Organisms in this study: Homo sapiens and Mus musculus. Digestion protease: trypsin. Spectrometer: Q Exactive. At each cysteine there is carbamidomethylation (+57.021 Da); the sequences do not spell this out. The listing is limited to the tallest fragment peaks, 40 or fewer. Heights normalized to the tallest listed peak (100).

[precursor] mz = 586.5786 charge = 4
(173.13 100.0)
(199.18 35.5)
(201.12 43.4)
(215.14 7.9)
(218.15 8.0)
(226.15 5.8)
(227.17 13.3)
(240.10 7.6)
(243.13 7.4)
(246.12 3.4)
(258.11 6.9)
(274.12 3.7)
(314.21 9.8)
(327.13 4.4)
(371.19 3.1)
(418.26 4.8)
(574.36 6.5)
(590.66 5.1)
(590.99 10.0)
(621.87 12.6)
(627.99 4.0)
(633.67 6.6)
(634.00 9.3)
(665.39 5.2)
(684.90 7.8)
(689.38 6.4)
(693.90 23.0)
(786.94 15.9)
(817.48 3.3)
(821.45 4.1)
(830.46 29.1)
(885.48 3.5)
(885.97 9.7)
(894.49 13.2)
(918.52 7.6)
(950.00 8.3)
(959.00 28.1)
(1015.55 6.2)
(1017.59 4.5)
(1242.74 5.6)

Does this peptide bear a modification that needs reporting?
Nope.

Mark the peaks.
a2: 173.13
b2: 201.12
internal-II-28: 199.18
y16^2: 830.46
y18^2: 959.00
y14^2: 693.90
y15^2: 786.94
internal-II: 227.17
y17^2: 894.49
y12^2: 621.87
b16^3 iso1: 590.99
b3: 314.21
y17-17^2: 885.97
y18-18^2: 950.00
y2: 218.15
internal-IE-28: 215.14
y14-18^2: 684.90
y9: 918.52
internal-EQ-18: 240.10
internal-IE: 243.13
internal-EQ: 258.11
y6: 574.36
y7: 689.38
y19^2: 1015.55
internal-PK: 226.15
y12: 1242.74
y13^2: 665.39
b16^3: 590.66
y4: 418.26
y10: 1017.59
y16-18^2: 821.45
internal-SW: 274.12
b16^2: 885.48
internal-SW-28: 246.12
y8: 817.48
internal-IEQ: 371.19

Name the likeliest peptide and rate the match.
TVIIEQSWGSPKVTKDGVTVAK, firm